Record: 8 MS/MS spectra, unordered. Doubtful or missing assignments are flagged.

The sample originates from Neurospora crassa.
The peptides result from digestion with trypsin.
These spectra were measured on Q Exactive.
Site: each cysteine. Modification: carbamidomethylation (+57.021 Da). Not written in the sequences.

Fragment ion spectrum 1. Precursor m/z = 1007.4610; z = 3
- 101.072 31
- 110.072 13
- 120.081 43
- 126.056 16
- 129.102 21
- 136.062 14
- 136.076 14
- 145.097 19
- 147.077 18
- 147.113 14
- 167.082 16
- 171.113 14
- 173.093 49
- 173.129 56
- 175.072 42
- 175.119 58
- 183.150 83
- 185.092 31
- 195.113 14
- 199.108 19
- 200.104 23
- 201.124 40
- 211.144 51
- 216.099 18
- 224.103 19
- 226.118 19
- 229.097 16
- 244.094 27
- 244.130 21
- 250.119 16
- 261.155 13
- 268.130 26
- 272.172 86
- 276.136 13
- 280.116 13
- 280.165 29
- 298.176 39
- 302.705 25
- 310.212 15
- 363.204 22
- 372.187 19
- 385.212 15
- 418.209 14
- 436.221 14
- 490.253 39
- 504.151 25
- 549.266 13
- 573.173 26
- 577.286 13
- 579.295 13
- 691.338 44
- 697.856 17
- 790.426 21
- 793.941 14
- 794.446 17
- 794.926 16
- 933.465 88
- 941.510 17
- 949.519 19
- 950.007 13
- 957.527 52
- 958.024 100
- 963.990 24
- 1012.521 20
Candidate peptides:
* HGS(+79.97)LNANVNDAVTNSDPTSIPSSLADTSR [toss-up]
Measured neutral mass: 3019.361 Da
Fragment matches: [(110.072, "immonium H"), (175.119, "y1"), (363.204, "y3"), (549.266, "y5"), (933.465, "y9")]

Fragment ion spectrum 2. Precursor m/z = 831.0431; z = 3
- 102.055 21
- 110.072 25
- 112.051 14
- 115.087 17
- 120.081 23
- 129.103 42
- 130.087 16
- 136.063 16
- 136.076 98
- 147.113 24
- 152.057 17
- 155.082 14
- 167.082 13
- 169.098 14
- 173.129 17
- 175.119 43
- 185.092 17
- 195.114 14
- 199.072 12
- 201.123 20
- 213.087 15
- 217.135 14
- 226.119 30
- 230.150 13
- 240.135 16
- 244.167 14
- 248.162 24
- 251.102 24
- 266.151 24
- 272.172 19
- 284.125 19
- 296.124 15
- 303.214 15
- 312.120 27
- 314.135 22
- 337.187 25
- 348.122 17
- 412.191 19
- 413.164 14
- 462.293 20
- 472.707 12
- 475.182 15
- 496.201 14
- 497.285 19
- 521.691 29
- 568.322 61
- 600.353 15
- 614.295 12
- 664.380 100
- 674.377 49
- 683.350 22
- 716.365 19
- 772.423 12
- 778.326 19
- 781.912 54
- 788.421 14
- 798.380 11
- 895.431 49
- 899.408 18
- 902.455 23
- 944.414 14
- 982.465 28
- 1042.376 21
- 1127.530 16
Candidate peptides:
* (+42.01)-ASFHSHS(+79.97)PSPPAALSPDDAPQPR [toss-up]
* (+42.01)-ASFHS(+79.97)HSPSPPAALSPDDAPQPR [long shot]
* (+42.01)-AS(+79.97)FHSHSPSPPAALSPDDAPQPR [long shot]
* (+42.01)-ASFHSHSPS(+79.97)PPAALSPDDAPQPR [long shot]
The peaks do not settle the modification site.
Organism: Neurospora crassa
Measured neutral mass: 2490.107 Da
Fragment matches (top candidate): [(110.072, "immonium H"), (120.081, "immonium F"), (175.119, "y1"), (240.135, "internal PAA"), (266.151, "internal PPA"), (272.172, "y2"), (284.125, "internal DAP"), (337.187, "internal PPAA"), (497.285, "y4"), (521.691, "b9-18^2"), (568.322, "y5"), (683.350, "y6"), (716.365, "y14^2"), (778.326, "b7-98"), (798.380, "y7"), (895.431, "y8"), (982.465, "y9"), (1042.376, "b9-18")]

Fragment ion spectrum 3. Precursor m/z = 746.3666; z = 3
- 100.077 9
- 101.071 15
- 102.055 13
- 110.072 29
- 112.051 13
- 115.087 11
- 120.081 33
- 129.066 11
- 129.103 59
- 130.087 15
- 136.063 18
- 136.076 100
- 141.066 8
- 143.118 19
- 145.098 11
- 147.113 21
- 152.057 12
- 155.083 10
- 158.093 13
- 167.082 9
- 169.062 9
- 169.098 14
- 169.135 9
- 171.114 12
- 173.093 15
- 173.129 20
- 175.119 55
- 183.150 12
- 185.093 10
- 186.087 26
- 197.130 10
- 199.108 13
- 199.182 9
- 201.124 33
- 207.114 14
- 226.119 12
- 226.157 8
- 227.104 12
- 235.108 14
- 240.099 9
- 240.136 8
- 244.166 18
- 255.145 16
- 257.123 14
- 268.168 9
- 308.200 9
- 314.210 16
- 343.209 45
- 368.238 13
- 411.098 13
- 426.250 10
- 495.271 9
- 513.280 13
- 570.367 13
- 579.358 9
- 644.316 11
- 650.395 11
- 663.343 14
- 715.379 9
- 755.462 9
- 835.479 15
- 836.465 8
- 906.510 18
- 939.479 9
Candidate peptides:
* GLPPLGTIAGQAYANAMST(+79.97)PAR [likely]
* GLPPLGTIAGQAYANAMS(+79.97)TPAR [long shot]
The peaks do not settle the modification site.
Organism: Neurospora crassa
Measured neutral mass: 2236.078 Da
Fragment matches (top candidate): [(101.071, "immonium Q"), (136.076, "immonium Y"), (143.118, "a2"), (158.093, "y1-17"), (171.114, "b2"), (175.119, "y1"), (257.123, "internal AGQ"), (268.168, "b3"), (343.209, "y3"), (426.250, "y4-98"), (513.280, "y5-98"), (644.316, "y6-98")]

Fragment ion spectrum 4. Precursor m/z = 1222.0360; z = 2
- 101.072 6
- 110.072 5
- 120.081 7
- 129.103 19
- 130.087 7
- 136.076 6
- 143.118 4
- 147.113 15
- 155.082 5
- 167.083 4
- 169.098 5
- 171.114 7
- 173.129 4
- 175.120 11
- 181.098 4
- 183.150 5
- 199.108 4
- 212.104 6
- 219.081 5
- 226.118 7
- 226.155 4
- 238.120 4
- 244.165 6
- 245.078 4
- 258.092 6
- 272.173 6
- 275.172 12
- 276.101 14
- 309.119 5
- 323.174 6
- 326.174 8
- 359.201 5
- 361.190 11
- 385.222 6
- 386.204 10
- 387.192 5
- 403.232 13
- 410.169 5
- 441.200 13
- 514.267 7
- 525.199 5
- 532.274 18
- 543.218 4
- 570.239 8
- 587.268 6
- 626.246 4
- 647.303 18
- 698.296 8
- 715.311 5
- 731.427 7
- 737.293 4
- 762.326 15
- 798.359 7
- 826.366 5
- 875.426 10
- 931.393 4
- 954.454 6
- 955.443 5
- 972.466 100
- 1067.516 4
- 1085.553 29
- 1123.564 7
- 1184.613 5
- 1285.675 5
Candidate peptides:
* MSGLESQT(+79.97)DETVLPLDDEQGAK [toss-up]
* MSGLES(+79.97)QTDETVLPLDDEQGAK [toss-up]
The peaks do not settle the modification site.
Organism: Neurospora crassa
Measured neutral mass: 2442.057 Da
Fragment matches (top candidate): [(101.072, "immonium Q"), (129.103, "y1-18"), (130.087, "y1-17"), (143.118, "internal GL-28"), (147.113, "y1"), (171.114, "internal GL"), (219.081, "b2"), (245.078, "internal DE"), (258.092, "b3-18"), (275.172, "y3"), (276.101, "b3"), (326.174, "internal PLD"), (385.222, "y4-18"), (386.204, "y4-17"), (403.232, "y4"), (441.200, "internal PLDD"), (514.267, "y5-18"), (532.274, "y5"), (570.239, "internal PLDDE"), (647.303, "y6"), (698.296, "internal PLDDEQ"), (715.311, "b7-18"), (762.326, "y7"), (875.426, "y8"), (931.393, "b9-98"), (954.454, "y9-18"), (955.443, "y9-17"), (972.466, "y9"), (1085.553, "y10"), (1184.613, "y11"), (1285.675, "y12")]

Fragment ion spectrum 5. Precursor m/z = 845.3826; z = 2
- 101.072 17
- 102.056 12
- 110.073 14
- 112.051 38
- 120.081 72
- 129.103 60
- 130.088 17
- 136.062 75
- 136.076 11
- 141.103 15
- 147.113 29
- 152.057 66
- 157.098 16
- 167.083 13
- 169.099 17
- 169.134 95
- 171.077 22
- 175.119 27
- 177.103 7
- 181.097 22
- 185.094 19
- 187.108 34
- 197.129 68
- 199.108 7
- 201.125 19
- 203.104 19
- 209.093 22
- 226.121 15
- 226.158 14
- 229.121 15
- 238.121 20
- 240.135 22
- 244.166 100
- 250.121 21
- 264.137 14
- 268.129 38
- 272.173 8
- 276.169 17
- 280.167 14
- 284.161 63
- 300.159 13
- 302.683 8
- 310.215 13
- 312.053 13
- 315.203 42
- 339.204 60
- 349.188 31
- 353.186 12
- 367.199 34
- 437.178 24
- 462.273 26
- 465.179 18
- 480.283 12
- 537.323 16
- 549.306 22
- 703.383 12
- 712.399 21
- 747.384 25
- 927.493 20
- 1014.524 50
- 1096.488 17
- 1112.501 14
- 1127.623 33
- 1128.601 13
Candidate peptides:
* ST(+79.97)PVISSQGS(+79.97)GTIAPK [long shot]
* S(+79.97)TPVISSQGS(+79.97)GTIAPK [long shot]
* ST(+79.97)PVISSQGSGT(+79.97)IAPK [long shot]
* S(+79.97)TPVISSQGSGT(+79.97)IAPK [long shot]
The peaks do not settle the modification site.
Organism: Neurospora crassa
Measured neutral mass: 1688.751 Da
Fragment matches (top candidate): [(101.072, "immonium Q"), (129.103, "y1-18"), (130.088, "y1-17"), (147.113, "y1"), (171.077, "b2-98"), (244.166, "y2"), (268.129, "b3-98"), (310.215, "internal PVI"), (315.203, "y3"), (367.199, "b4-98"), (437.178, "a4"), (465.179, "b4"), (480.283, "b5-98"), (712.399, "y8-98"), (927.493, "y10-98"), (1014.524, "y11-98"), (1112.501, "y11")]

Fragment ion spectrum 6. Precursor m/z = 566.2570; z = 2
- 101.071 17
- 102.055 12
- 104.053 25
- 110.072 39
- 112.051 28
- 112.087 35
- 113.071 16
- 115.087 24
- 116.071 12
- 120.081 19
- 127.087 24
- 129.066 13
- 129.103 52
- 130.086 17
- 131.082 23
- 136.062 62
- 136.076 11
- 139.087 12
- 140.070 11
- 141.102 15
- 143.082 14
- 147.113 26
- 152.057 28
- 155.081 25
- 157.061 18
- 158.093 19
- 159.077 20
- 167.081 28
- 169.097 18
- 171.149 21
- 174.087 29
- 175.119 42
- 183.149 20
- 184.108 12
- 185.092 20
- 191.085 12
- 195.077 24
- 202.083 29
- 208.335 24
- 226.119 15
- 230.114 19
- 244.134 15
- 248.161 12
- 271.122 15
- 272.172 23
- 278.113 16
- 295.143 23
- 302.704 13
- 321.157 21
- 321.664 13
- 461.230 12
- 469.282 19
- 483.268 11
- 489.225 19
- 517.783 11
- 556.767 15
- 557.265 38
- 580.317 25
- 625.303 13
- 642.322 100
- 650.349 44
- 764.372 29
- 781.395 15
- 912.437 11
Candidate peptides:
* QTT(+79.97)APGFTTK [likely]
* QT(+79.97)TAPGFTTK [long shot]
The peaks do not settle the modification site.
Organism: Neurospora crassa
Measured neutral mass: 1130.499 Da
Fragment matches (top candidate): [(101.071, "a1"), (120.081, "immonium F"), (129.103, "y1-18"), (130.086, "y1-17"), (147.113, "y1"), (230.114, "b2"), (248.161, "y2"), (650.349, "y6")]

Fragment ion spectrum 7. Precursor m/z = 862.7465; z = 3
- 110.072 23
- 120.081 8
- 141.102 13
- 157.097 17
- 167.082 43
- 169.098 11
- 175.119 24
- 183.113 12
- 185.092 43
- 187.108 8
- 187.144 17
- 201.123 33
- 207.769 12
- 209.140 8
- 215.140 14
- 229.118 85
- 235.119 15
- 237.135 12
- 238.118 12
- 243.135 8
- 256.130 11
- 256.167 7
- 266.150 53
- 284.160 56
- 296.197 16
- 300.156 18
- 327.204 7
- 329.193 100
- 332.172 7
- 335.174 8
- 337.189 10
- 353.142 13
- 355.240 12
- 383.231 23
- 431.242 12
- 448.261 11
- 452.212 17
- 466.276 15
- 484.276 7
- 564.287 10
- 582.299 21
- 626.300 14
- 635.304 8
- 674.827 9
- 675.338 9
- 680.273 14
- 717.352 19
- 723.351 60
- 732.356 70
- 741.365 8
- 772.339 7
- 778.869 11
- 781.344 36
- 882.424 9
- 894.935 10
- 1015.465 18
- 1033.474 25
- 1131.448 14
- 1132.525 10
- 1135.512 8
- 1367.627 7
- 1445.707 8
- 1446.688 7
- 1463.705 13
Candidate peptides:
* IDAPSVVTIEPPHVSGSGYPSS(+79.97)PGR [likely]
* IDAPSVVTIEPPHVSGSGYPS(+79.97)SPGR [long shot]
The peaks do not settle the modification site.
Organism: Neurospora crassa
Measured neutral mass: 2585.218 Da
Fragment matches (top candidate): [(110.072, "immonium H"), (141.102, "internal AP-28"), (157.097, "internal PS-28"), (167.082, "internal PS-18"), (169.098, "internal AP"), (175.119, "y1"), (185.092, "internal PS"), (187.108, "internal SV"), (187.144, "internal TI-28"), (201.123, "a2"), (209.140, "internal HV-28"), (215.140, "internal TI"), (229.118, "b2"), (235.119, "internal PH"), (237.135, "internal HV"), (238.118, "internal APS-18"), (243.135, "internal IE"), (256.130, "internal APS"), (266.150, "internal PSV-18"), (284.160, "internal PSV"), (300.156, "b3"), (329.193, "y3"), (332.172, "internal PPH"), (383.231, "internal PSVV"), (431.242, "internal PPHV"), (484.276, "internal PSVVT"), (582.299, "y6-98"), (635.304, "y13-98^2"), (680.273, "y6"), (732.356, "y15-98^2"), (772.339, "y15-18^2"), (781.344, "y15^2"), (1033.474, "y11-98"), (1131.448, "y11"), (1463.705, "y15-98")]

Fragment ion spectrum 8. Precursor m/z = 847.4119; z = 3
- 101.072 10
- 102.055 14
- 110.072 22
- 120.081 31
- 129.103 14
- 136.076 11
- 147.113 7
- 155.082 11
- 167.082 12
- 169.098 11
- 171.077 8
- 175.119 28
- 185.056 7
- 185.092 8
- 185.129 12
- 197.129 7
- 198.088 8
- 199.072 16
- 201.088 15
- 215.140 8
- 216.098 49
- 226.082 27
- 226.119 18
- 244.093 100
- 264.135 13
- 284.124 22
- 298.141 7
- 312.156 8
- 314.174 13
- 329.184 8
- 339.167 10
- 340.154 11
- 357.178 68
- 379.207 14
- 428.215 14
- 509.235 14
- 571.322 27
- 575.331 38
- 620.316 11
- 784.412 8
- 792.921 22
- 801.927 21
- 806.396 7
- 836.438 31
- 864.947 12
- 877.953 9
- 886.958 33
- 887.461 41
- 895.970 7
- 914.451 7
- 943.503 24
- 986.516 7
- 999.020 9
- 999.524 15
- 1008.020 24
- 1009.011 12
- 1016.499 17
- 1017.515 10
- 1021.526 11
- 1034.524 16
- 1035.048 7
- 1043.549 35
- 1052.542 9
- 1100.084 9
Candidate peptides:
* NELAELTSPTLTRPGSMS(+79.97)PVGFR [toss-up]
* NELAELTS(+79.97)PTLTRPGSMSPVGFR [long shot]
* NELAELTSPTLTRPGS(+79.97)MSPVGFR [long shot]
The peaks do not settle the modification site.
Organism: Neurospora crassa
Measured neutral mass: 2539.214 Da
Fragment matches (top candidate): [(102.055, "immonium E"), (120.081, "immonium F"), (155.082, "internal PG"), (167.082, "internal SP-18"), (175.119, "y1"), (185.092, "internal SP"), (185.129, "internal LA"), (197.129, "internal PV"), (201.088, "internal AE"), (215.140, "internal LT"), (216.098, "a2"), (226.082, "b2-18"), (244.093, "b2"), (314.174, "internal ELA"), (329.184, "a3"), (339.167, "b3-18"), (340.154, "b3-17"), (357.178, "b3"), (379.207, "y3"), (428.215, "b4"), (575.331, "y5"), (792.921, "y15-98^2"), (836.438, "y16-98^2"), (886.958, "y17-98^2"), (887.461, "y17-98^2 M+1"), (943.503, "y18-98^2"), (1008.020, "y19-98^2"), (1016.499, "y10-98"), (1043.549, "y20-98^2"), (1100.084, "y21-98^2")]